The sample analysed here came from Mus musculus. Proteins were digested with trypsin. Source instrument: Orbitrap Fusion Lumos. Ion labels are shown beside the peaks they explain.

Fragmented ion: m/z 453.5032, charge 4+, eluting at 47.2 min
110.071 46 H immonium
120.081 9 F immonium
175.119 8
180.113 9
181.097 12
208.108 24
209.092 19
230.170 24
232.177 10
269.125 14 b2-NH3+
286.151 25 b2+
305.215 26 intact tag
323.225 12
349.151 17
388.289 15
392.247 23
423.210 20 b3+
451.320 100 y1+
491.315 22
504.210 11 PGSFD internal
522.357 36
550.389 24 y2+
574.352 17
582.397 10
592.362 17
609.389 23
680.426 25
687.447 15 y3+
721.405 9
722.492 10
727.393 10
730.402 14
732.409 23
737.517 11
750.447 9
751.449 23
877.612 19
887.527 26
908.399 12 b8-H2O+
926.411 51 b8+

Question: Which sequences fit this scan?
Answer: ERHPGSFDVVHVK[TMTpro], firm, 99%